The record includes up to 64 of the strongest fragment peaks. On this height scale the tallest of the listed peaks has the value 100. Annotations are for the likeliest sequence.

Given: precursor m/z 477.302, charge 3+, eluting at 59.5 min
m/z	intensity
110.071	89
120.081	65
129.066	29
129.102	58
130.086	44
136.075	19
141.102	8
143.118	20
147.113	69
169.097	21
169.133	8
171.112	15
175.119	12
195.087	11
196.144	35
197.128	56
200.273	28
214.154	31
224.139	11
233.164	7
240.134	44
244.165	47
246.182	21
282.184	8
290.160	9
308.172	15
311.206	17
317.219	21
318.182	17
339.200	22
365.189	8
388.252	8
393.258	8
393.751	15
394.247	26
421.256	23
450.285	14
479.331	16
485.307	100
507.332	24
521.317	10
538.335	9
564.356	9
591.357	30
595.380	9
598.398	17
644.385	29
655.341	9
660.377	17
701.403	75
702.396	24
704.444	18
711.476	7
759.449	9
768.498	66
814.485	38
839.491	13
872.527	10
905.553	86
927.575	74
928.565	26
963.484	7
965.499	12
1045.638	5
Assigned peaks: y1 +K (147.113), y2 +V (246.182), y3 +A (317.219), y4 +A (388.252), y5 +P (485.307), y6 +L (598.398), y7 +L (711.476), y8 +G (768.498), y9 +H (905.553), y11^2 +GI (538.335), y1-H2O (129.102), y1-NH3 (130.086), b2-H2O (224.139), b4-H2O (394.247), b5-H2O (507.332), b6-H2O (644.385), b7-H2O (701.403), b7-NH3 (702.396), b8-H2O (814.485), b9-H2O (927.575), b9-NH3 (928.565), a2 (214.154), int. PA-CO (141.102), int. LG-CO (143.118), int. PA (169.097), int. LG (171.112), int. HG (195.087), int. PAA (240.134), int. GIH (308.172), int. PAAV (339.200), int. LGIH (421.256), immonium H (110.071)
Possible peptides: {"QILGIHGLLPAAVK": "99%"}
PTMs: none; Chemical formula: C67H116N18O16; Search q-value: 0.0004; Taxon: Apis mellifera

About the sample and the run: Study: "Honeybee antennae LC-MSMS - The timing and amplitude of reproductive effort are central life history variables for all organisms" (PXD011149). Source species: Apis mellifera. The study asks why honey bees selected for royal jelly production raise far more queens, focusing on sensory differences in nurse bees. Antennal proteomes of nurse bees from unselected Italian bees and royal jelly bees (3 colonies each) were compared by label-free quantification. Protease used: trypsin. MS used: Q Exactive.